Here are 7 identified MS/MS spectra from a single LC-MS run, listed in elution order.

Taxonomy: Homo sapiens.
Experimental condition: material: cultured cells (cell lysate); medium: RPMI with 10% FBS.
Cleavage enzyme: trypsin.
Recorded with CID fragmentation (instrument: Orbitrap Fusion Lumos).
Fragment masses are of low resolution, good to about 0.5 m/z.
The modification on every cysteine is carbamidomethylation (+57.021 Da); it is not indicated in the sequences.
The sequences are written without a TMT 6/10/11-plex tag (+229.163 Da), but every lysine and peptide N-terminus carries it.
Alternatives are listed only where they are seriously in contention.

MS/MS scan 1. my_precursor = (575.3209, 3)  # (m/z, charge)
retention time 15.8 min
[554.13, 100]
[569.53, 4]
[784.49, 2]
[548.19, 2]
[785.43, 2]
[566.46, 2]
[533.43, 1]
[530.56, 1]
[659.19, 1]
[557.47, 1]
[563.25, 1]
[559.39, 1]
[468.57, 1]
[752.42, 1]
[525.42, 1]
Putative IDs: {"TQAEEM[Oxidation]LSGKR": 0.90}
Mass error: +4.0 ppm
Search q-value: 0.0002
Assigned peaks: 569.53 is prec-H2O^3+

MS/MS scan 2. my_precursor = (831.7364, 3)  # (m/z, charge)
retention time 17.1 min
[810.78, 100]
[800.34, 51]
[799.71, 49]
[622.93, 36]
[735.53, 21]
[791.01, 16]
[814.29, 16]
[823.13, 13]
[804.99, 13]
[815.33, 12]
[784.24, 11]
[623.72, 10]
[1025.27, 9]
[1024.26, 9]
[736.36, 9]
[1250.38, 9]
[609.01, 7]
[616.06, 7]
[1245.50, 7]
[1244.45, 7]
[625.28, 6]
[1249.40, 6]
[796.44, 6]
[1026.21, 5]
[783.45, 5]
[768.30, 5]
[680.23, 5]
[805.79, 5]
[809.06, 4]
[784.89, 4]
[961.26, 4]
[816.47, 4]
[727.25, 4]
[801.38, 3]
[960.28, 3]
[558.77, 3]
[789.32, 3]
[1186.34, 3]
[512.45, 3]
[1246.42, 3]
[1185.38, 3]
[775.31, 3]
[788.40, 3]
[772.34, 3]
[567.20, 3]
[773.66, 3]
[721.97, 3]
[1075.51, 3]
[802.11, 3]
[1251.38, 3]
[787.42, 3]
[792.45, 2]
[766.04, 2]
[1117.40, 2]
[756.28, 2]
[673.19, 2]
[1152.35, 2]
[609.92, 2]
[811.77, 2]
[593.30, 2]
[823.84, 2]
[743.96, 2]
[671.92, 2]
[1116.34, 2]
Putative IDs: {"DRTAPSAGMQPQPSLCSSAM[Oxidation]R": 0.90}
Mass error: +4.0 ppm
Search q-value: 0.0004
Assigned peaks: 567.20 is y5; 727.25 is y6; 1024.26 is y9; 1152.35 is y10; 1249.40 is y11; 625.28 is y11^2+; 673.19 is b4; 1116.34 is b9; 1244.45 is b10; 622.93 is b10^2+; 735.53 is b12^2+; 784.24 is b13^2+; 823.13 is y7-NH3

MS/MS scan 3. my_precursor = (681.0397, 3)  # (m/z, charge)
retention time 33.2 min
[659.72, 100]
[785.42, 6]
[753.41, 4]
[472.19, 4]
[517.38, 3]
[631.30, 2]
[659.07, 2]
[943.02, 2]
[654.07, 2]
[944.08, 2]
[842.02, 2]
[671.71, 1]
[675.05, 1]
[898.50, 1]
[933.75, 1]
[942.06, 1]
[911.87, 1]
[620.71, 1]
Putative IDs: {"GKFLEM[Oxidation]CNDLLAR": 0.90}
Mass error: +3.5 ppm
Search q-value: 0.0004
Assigned peaks: 472.19 is y4; 517.38 is b5^2+; 785.42 is b9^2+

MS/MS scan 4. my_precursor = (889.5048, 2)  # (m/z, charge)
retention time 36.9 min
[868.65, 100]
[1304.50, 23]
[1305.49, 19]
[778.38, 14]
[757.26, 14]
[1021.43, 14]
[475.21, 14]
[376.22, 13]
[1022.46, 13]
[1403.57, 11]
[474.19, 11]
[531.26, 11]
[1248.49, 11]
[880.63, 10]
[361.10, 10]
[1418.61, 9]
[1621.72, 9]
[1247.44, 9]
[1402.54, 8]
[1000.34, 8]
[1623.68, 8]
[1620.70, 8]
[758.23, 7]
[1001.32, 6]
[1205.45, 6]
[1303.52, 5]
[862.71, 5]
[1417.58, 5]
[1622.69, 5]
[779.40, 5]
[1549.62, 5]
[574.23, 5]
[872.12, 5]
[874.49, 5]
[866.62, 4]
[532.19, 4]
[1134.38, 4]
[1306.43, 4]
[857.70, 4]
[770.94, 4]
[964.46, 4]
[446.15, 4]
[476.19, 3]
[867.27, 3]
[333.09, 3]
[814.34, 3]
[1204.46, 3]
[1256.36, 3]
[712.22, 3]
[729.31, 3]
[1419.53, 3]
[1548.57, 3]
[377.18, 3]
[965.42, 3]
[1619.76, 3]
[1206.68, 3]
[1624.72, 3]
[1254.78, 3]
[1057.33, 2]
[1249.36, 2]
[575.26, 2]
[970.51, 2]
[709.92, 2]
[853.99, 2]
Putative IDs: {"MLGPEGGEGFVVK": 0.99}
Mass error: +5.7 ppm
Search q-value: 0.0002
Assigned peaks: 376.22 is y1; 475.21 is y2; 574.23 is y3; 778.38 is y5; 964.46 is y7; 1021.43 is y8; 1247.44 is y10; 1304.50 is y11; 1417.58 is y12; 361.10 is b1; 474.19 is b2; 531.26 is b3; 757.26 is b5; 814.34 is b6; 1000.34 is b8; 1057.33 is b9; 1204.46 is b10; 1303.52 is b11; 1402.54 is b12; 333.09 is a1; 446.15 is a2; 729.31 is a5; 880.63 is prec-H2O^2+; 377.18 is y1 iso1; 476.19 is y2 iso1; 532.19 is b3 iso1; 575.26 is y3 iso1; 758.23 is b5 iso1; 779.40 is y5 iso1; 1001.32 is b8 iso1; 1305.49 is y11 iso1

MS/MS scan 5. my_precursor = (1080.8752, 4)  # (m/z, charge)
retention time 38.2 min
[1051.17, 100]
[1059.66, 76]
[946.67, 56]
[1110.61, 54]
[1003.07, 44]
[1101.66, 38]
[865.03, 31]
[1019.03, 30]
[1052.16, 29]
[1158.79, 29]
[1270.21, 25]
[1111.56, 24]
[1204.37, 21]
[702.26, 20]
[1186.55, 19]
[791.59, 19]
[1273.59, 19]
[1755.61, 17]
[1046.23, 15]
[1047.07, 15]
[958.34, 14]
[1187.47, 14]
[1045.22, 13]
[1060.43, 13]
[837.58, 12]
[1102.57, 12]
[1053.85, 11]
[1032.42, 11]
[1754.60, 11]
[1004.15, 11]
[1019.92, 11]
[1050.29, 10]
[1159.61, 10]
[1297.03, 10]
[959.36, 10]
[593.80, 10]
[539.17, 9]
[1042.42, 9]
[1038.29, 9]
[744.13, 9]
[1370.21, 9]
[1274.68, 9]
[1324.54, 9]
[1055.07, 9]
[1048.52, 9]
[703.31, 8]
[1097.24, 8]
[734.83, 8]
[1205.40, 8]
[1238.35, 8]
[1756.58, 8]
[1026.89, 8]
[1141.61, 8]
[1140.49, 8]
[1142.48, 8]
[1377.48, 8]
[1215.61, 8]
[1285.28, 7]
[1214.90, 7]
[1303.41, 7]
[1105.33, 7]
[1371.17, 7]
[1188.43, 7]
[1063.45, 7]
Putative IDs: {"IAPTKNEQQLFYISQPGSSVVTSLSPGEAVKK": 0.90}
Mass error: +3.8 ppm
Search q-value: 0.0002
Assigned peaks: 1186.55 is y7; 593.80 is y7^2+; 1273.59 is y8; 837.58 is y12^2+; 1051.17 is y17^2+; 744.13 is y18^3+; 1158.79 is y19^2+; 1215.61 is y20^2+; 1297.03 is y21^2+; 1370.21 is y22^2+; 1303.41 is y30^3+; 791.59 is b10^2+; 946.67 is b12^2+; 1110.61 is b15^2+; 1324.54 is b20^2+; 865.03 is b11^2+ or y21^3+; 1003.07 is y16^2+ or b13^2+; 1187.47 is y7 iso1

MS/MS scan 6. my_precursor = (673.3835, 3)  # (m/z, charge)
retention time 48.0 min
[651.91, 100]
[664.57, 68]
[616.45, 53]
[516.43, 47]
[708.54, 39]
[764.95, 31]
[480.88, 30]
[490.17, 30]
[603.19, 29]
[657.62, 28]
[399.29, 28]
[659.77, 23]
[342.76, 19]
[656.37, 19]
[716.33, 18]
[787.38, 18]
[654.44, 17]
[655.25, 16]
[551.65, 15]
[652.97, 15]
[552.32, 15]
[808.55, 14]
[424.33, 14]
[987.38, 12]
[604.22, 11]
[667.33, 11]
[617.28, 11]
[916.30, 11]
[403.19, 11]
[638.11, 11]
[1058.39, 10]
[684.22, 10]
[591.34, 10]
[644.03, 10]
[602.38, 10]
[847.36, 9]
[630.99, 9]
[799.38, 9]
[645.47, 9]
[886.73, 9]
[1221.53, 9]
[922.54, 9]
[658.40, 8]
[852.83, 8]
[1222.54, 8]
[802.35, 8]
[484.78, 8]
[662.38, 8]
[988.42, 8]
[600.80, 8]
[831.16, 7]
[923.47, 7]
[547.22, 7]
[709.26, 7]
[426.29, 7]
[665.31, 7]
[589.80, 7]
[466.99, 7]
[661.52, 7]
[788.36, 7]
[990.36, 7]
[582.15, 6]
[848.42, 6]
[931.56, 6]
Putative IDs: {"FLGHLYAAEALISLDR": 0.99}
Mass error: +4.3 ppm
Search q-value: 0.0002
Assigned peaks: 403.19 is y3; 603.19 is y5; 716.33 is y6; 787.38 is y7; 916.30 is y8; 987.38 is y9; 1058.39 is y10; 1221.53 is y11; 547.22 is b3; 684.22 is b4; 342.76 is b4^2+; 399.29 is b5^2+; 480.88 is b6^2+; 516.43 is b7^2+; 551.65 is b8^2+; 616.45 is b9^2+; 651.91 is b10^2+; 708.54 is b11^2+; 808.55 is b13^2+; 922.54 is b15^2+; 602.38 is y11-H2O^2+; 799.38 is b13-H2O^2+; 490.17 is y4 or b2; 764.95 is y14^2+ or b12^2+; 604.22 is y5 iso1; 788.36 is y7 iso1; 988.42 is y9 iso1; 1222.54 is y11 iso1

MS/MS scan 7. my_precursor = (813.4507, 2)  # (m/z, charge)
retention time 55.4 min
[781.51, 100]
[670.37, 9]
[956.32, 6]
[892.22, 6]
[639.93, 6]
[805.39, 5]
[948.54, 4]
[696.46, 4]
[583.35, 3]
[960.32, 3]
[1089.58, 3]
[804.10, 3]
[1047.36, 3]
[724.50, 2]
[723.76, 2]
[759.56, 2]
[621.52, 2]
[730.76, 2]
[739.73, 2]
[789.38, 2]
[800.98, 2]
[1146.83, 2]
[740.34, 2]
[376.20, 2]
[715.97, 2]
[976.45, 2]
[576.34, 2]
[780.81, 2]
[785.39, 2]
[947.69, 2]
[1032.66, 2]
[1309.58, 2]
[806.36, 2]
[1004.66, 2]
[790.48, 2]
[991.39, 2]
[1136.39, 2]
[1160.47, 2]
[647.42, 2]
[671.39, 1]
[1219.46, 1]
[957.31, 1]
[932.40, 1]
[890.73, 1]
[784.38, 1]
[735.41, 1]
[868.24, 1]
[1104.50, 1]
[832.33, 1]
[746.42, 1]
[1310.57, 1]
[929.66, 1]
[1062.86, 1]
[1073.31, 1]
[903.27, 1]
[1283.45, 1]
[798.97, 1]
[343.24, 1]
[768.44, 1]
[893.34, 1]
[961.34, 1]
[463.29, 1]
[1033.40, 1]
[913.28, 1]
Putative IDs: {"LM[Oxidation]GFFDFFK": 0.90}
Mass error: +8.6 ppm
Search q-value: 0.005
Assigned peaks: 376.20 is y1; 670.37 is y3; 956.32 is b6; 671.39 is y3 iso1; 957.31 is b6 iso1